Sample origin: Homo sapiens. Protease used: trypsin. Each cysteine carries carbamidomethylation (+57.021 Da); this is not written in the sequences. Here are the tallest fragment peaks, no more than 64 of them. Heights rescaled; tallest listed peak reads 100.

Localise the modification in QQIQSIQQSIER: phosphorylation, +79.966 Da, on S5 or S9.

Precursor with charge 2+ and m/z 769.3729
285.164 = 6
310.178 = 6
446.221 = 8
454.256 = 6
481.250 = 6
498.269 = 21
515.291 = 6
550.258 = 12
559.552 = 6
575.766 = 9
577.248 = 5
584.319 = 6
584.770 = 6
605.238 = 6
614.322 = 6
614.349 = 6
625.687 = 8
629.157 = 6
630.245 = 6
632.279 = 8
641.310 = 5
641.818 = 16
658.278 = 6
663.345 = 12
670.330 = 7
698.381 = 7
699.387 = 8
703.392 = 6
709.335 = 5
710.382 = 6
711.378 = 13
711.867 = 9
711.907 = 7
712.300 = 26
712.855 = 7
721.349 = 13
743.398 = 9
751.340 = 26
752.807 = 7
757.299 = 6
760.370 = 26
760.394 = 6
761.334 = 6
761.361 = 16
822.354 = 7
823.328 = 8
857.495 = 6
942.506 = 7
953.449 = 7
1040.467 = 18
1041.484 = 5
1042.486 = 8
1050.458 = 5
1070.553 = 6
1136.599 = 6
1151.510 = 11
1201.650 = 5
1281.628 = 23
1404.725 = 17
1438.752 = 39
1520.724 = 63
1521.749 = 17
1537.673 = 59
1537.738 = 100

Compatible with b6 at 698.381, y5 at 712.300 and y7 at 953.449: S9. Not compatible: S5. So it is S9: QQIQSIQQS(ph)IER.

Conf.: very high
Fragment assignments: 712.300: y5 | 953.449: y7 | 1040.467: y8 | 584.770: y9^2 | 1281.628: y10 | 641.310: y10^2 | 498.269: b4 | 698.381: b6 | 614.322: y5-98 | 822.354: y6-18 | 823.328: y6-17 | 942.506: y8-98 | 1070.553: y9-98 | 1151.510: y9-17 | 575.766: y9-18^2 | 481.250: b4-17 | 1136.599: b10-98 | 760.370: p-18^2 | 1537.738: p